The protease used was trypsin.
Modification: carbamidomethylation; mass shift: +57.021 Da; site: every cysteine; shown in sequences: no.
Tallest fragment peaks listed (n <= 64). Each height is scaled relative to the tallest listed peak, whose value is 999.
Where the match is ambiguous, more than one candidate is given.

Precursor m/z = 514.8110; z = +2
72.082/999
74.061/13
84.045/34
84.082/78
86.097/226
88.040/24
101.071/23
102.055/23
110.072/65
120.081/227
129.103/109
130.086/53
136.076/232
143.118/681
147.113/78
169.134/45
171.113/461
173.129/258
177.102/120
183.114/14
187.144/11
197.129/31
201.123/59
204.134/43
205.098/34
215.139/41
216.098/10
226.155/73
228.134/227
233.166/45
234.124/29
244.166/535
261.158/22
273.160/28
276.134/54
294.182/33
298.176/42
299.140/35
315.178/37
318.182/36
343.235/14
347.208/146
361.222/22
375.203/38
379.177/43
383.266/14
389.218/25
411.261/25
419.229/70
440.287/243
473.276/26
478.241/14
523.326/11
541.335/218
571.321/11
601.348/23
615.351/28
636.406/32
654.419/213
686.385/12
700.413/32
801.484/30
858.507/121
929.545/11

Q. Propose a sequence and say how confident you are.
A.
1. VAGFITPVPK 99%

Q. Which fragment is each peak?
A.
72.082: imm V
74.061: imm T
84.082: imm K-17
86.097: imm L/I
120.081: imm F
129.103: y1-18
130.086: y1-17
143.118: a2
147.113: y1
169.134: int. PV-28
171.113: b2
177.102: int. GF-28
187.144: int. IT-28
197.129: int. PV
205.098: int. GF
215.139: int. IT
226.155: y2-18
228.134: b3
233.166: int. FI-28
244.166: y2
261.158: int. FI
276.134: int. AGF
294.182: int. PVP
298.176: int. TPV
318.182: int. GFI
343.235: y3
347.208: a4
375.203: b4
389.218: int. AGFI
411.261: int. ITPV
419.229: int. GFIT
440.287: y4
523.326: y5-18
541.335: y5
571.321: b6-18
636.406: y6-18
654.419: y6
686.385: b7
801.484: y7
858.507: y8
929.545: y9

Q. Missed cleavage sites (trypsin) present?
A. No.

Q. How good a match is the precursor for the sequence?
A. The theoretical m/z is 514.8106, which gives an error of +0.8 ppm.

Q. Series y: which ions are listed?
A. y1, y2, y3, y4, y5, y6, y7, y8 and y9.